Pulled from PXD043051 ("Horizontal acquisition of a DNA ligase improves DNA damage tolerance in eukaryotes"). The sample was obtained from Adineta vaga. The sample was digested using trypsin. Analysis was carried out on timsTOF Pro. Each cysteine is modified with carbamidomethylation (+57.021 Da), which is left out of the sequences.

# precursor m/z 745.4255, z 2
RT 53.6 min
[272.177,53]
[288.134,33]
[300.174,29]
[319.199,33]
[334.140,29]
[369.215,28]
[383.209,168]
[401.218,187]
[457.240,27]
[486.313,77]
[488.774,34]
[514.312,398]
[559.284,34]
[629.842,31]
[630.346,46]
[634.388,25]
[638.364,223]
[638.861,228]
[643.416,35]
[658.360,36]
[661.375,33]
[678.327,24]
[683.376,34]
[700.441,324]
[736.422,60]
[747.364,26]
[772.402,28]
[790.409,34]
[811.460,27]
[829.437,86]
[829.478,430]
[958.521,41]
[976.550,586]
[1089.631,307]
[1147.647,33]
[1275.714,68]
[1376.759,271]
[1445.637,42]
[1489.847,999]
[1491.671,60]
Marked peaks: 319.199 is y3; 643.416 is y6; 700.441 is y7; 829.478 is y8; 976.550 is y9; 488.774 is y9++; 1089.631 is y10; 1275.714 is y11; 638.364 is y11++; 1376.759 is y12; 401.218 is b3; 514.312 is b4; 661.375 is b5; 790.409 is b6; 811.460 is y8-H2O; 629.842 is y11-NH3++; 383.209 is b3-H2O; 772.402 is b6-H2O; 829.437 is b7-H2O; 958.521 is b8-NH3; 736.422 is precursor-H2O++; 1489.847 is precursor; 272.177 is int. WL-CO; 288.134 is int. TW; 300.174 is int. WL; 334.140 is int. FEG; 369.215 is int. PVTA; 630.346 is y11-NH3++ M+1; 638.861 is y11++ M+1
Candidates, best first:
1) ITWLFEGKPVTAK 99%
Mods: none
Precursor mass error: +1.6 ppm
Intensity explained: 92%
Bonds covered: 8 of 12
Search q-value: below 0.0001